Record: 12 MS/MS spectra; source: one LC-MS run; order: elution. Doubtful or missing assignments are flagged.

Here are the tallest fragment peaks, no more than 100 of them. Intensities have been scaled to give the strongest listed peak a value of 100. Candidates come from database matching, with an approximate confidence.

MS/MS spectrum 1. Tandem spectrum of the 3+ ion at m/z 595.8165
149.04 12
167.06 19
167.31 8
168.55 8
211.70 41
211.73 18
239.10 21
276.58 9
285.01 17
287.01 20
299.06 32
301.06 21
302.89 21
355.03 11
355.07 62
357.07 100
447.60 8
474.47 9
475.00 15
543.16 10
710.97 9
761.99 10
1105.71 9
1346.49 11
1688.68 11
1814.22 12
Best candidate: unassigned

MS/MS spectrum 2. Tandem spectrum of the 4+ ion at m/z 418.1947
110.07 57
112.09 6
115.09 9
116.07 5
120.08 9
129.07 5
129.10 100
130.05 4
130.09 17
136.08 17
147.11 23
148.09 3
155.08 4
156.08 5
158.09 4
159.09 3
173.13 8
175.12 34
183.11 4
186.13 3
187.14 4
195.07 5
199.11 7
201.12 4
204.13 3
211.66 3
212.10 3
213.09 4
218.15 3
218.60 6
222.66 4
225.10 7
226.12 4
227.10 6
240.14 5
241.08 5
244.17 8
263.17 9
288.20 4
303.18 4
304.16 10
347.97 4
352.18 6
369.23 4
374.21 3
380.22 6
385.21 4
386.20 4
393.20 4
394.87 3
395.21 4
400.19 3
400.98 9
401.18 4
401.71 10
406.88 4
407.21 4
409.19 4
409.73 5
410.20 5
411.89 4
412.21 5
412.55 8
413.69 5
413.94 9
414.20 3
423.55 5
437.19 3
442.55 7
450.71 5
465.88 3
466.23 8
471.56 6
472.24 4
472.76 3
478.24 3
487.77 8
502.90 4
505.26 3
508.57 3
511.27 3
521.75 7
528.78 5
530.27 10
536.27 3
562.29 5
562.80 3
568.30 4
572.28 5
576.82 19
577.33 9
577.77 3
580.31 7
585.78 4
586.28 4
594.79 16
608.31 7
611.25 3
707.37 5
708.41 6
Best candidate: QESHEQEVNREER
Estimated confidence: very high, 99%
Other candidates: -
Theoretical neutral mass: 1668.7452 Da
Protein match: Apolipoprotein B receptor (APOBR, Q0VD83)
Fragment matches: y1 (175.12), y2 (304.16), y5++ (352.18), y6++ (401.71), y7++ (466.23), y8++ (530.27), y9++ (594.79), y10+++ (442.55), y11+++ (471.56), b5 (611.25), y1-NH3 (158.09), y4-NH3 (572.28), y6-NH3++ (393.20), y8-NH3++ (521.75), y9-H2O++ (585.78), b2-NH3 (241.08), parent-H2O++++ (413.69), parent-NH3++++ (413.94), imm(H) (110.07), imm(R-NH3) (112.09), parent-NH3++++ isotope (414.20), y9-H2O++ isotope (586.28)

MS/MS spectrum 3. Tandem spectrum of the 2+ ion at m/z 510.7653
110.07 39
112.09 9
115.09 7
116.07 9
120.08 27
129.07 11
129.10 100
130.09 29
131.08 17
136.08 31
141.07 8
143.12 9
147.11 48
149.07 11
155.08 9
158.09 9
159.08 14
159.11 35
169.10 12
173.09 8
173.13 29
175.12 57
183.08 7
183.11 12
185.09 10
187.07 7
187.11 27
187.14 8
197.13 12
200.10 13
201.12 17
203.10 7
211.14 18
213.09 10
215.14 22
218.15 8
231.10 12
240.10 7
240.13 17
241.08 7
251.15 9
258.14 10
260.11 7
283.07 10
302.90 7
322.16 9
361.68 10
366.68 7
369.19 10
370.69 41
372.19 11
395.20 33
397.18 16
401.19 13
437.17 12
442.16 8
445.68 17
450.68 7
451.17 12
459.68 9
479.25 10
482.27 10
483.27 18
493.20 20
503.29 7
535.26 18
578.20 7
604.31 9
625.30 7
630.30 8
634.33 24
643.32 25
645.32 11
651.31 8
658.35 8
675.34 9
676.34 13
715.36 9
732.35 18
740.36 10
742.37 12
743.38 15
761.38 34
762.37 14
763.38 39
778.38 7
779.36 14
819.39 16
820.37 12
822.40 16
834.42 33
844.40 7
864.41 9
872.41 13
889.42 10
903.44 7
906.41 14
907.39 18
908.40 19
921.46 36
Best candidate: not identified

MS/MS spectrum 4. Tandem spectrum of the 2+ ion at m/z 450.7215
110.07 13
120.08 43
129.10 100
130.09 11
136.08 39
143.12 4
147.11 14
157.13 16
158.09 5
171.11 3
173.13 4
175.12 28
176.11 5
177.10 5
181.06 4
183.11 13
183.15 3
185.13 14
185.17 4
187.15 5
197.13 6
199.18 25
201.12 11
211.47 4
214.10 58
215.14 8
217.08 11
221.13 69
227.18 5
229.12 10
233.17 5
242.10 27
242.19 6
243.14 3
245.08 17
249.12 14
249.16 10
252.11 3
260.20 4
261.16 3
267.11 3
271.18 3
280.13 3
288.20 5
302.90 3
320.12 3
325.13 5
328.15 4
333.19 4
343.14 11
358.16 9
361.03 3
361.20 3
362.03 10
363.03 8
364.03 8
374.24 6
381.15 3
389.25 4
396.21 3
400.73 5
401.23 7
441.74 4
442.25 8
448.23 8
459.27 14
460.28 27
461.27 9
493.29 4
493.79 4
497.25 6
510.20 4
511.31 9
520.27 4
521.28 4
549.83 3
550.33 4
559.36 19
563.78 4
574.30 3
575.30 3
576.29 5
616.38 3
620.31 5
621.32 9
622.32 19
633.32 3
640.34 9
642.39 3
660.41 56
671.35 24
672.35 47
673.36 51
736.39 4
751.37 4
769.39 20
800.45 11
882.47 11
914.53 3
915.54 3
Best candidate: [Gln->pyro-Glu]-QVNQSWR
Estimated confidence: very low, 35%
Other candidates: -
Fragment matches: y1 (175.12), y2 (361.20), y3 (448.23), y4 (576.29), y1-NH3 (158.09), y4-NH3++ (280.13), a2 (183.11)
Likely also present: ILDEIEEHNIK, 3+, precursor 451.58. Ions: y1 (147.11), b2 (227.18), y2 (260.20), y3 (374.24), y5 (640.34), y6 (769.39), y7 (882.47)

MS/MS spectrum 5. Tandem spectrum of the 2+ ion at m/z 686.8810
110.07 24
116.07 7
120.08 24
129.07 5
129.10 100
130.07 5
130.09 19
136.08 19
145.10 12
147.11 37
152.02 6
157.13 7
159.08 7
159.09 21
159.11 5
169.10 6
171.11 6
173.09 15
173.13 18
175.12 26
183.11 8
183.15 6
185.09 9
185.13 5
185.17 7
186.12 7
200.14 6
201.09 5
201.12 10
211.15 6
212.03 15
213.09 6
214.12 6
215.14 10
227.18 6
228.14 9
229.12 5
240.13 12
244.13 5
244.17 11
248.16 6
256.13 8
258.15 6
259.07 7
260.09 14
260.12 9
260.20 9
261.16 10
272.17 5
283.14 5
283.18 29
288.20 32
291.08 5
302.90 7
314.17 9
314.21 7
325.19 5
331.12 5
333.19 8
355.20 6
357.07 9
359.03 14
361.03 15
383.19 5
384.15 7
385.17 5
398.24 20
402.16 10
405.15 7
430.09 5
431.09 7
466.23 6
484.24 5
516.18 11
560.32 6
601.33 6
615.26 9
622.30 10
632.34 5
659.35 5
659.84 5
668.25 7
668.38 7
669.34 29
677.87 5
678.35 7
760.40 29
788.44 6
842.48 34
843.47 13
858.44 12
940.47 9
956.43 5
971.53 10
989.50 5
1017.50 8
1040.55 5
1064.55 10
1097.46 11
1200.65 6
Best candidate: TATEKPLGELWK
Estimated confidence: moderate, 75%
Other candidates: -
Fragment matches: y1 (147.11), y2 (333.19), y5 (632.34), y7 (842.48), y10 (1200.65), b2 (173.09), b10 (1040.55), y1-H2O (129.10), y1-NH3 (130.09), b3-H2O (256.13), b4-H2O (385.17), a2 (145.10), parent-H2O++ (677.87), imm(W) (159.09)

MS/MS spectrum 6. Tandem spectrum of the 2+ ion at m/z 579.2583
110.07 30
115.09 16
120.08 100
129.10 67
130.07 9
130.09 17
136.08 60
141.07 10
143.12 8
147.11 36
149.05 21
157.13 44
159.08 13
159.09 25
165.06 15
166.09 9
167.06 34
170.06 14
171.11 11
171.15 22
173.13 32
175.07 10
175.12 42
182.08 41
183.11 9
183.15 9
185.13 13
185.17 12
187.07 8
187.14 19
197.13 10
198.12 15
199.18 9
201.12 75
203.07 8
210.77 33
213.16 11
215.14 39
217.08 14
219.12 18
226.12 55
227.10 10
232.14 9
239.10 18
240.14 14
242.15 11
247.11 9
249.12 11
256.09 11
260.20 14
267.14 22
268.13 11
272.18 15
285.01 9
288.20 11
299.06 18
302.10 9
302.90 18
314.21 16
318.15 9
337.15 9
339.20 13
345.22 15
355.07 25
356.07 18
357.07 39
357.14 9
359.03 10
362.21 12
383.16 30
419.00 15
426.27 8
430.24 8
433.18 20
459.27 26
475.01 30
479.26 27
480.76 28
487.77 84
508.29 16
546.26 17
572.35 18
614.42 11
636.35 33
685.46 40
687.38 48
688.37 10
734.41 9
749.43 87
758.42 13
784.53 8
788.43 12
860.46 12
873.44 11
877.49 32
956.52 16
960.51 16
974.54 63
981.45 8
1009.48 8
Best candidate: no reliable match

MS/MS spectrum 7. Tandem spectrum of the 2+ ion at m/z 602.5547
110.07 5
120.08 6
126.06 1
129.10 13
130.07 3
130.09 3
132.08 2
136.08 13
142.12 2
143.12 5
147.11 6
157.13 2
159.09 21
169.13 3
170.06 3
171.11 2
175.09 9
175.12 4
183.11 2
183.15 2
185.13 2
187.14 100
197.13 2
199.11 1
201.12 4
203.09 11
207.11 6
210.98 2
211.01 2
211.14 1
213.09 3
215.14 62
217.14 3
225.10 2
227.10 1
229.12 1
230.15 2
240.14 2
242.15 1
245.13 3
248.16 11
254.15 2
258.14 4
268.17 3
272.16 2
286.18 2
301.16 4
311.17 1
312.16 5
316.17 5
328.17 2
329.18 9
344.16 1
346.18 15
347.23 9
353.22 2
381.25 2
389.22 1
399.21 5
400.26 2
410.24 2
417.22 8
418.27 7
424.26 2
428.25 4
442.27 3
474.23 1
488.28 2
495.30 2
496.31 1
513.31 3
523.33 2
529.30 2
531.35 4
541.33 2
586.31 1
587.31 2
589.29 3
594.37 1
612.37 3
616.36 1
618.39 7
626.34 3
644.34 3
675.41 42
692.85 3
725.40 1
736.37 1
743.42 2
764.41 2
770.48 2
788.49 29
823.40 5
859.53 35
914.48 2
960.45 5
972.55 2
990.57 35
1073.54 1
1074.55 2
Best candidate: not identified
Seems to contain ions of: TLMALGSLAVTK, 2+, precursor 602.85. Ions: y1 (147.11), b2 (215.14), y2 (248.16), b3 (346.18), y3 (347.23), b4 (417.22), y4 (418.27), y5 (531.35), y7 (675.41), y8 (788.49), y9 (859.53), y10 (990.57)

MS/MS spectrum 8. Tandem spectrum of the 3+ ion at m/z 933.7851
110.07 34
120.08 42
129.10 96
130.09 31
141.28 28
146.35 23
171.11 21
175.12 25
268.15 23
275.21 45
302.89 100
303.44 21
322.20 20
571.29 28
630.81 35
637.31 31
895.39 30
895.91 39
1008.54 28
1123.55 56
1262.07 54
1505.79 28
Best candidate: no confident match

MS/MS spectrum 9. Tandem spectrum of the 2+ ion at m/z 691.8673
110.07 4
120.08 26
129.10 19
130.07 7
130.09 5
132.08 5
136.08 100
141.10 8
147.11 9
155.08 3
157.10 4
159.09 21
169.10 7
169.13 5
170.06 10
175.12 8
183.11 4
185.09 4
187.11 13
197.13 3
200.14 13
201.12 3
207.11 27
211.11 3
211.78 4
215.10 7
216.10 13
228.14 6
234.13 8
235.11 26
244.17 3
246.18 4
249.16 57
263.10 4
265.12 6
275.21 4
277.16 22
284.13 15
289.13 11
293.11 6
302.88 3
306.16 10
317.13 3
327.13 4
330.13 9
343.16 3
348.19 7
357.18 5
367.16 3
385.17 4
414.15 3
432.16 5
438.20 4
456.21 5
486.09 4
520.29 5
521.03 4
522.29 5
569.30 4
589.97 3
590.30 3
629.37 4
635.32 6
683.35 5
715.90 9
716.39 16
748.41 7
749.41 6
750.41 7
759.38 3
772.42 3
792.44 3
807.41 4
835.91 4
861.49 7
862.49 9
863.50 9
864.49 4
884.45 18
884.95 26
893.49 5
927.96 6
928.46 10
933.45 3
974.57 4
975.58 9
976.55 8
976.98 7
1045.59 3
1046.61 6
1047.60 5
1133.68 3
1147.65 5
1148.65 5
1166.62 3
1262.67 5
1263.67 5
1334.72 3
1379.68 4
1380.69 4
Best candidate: unknown
Seems to contain ions of: LYAYEPADTALLLDNMKK, 3+, precursor 690.36. Ions: y1 (147.11), y2 (275.21), b2 (277.16), b3 (348.19), y4 (520.29), y5 (635.32), y7 (861.49), y8 (974.57)

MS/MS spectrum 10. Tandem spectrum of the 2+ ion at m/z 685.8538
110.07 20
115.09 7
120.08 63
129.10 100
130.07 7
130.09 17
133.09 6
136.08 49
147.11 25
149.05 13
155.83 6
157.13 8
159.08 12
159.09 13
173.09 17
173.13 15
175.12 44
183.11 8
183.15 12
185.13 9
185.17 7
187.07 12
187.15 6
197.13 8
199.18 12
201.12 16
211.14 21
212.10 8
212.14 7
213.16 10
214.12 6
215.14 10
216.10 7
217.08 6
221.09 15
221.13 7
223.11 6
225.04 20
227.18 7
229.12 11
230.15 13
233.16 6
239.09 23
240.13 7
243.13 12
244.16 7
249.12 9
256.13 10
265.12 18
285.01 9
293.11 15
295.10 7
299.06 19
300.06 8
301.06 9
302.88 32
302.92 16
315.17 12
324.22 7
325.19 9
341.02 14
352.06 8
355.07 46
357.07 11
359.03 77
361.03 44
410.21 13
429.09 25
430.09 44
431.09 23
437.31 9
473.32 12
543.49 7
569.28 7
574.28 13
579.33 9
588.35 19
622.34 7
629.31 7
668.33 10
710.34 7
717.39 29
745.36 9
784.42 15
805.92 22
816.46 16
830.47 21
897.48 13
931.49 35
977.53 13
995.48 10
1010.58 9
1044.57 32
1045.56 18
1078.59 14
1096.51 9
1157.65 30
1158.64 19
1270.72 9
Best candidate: YETFISDVLQR
Estimated confidence: moderate, 70%
Other candidates: -
Fragment matches: y1 (175.12), y6 (717.39), y7 (830.47), y8 (977.53), y9 (1078.59), b2 (293.11), a2 (265.12), imm(F) (120.08), imm(Y) (136.08)

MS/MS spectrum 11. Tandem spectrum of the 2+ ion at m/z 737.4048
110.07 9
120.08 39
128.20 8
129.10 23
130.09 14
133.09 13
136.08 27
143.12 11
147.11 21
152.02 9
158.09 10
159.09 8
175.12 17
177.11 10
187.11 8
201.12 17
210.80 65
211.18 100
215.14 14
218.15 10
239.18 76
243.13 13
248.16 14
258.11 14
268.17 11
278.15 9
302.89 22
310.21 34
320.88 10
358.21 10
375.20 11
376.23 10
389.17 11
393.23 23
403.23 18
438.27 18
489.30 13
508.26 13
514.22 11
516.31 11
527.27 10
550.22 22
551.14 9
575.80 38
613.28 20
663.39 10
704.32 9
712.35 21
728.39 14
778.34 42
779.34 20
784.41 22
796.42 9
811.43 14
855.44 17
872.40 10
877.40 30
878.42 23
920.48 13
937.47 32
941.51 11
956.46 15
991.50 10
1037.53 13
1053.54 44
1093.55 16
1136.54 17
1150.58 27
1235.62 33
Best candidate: no peptide assigned

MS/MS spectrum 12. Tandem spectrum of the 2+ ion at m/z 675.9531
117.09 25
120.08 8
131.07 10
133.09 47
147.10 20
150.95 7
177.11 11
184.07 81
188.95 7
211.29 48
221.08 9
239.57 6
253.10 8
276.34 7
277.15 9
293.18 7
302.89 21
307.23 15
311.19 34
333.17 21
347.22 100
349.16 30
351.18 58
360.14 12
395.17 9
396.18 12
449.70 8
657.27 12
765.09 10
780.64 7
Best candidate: unidentified

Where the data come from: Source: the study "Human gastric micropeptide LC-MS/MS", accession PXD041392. Derived from Homo sapiens. Protease used: trypsin. The instrument was Orbitrap Fusion Lumos, and the fragmentation method was HCD.